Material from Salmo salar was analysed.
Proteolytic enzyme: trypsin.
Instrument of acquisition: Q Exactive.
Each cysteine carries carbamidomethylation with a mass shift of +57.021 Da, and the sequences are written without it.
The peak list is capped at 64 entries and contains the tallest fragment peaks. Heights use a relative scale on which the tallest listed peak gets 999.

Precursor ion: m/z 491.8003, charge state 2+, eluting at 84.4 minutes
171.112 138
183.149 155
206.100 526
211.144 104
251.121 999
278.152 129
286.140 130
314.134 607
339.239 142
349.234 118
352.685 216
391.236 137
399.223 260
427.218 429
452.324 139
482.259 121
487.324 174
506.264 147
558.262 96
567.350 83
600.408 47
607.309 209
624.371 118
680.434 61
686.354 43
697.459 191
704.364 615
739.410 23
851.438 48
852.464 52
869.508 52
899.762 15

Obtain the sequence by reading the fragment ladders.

The precursor's neutral mass is 981.586 Da, given m/z 491.8003 and charge 2+.

Series: y; read from: C-terminus; start: water plus a proton (19.018):
y? 487.324: +468.306 = a gap that this step does not resolve
y? 600.408: +113.084 = L/I
y? 697.459: +97.051 = P
y? 869.508: +172.049 = perhaps D + G (order unknown)
Last y -> MH+ (whole peptide): 113.09 = L/I

Reading from the N-terminal end, the b series starts at a proton (1.007):
b2 171.112: +170.105 = perhaps A + V, or G + L/I (order unknown)
b3 286.140: +115.028 = D
b? 624.371: +338.231 = a gap that this step does not resolve
From the end of the b ladder to the whole peptide (MH+, less water): 340.21 = a gap that this step does not resolve

Between the cleavages of b 171.112 and y 869.508, by the precursor mass: 57.02 = G
Between the cleavages of b 624.371 and y 487.324, by the precursor mass: 128.09 = K

Partial sequence: LGDPLK<340.21>. Read L as L or I.

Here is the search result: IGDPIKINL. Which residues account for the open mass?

INL accounts for the 340.21 gap (calc. 340.211).
Peptide mass: 981.586 Da (calculated).

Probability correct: 99%
Labelled peaks: 697.459 -> y6 | 487.324 -> y4 | 171.112 -> b2 | 286.140 -> b3 | 624.371 -> b6 | 349.234 -> y6^2 | 680.434 -> y6-17 | 869.508 -> y8 | 600.408 -> y5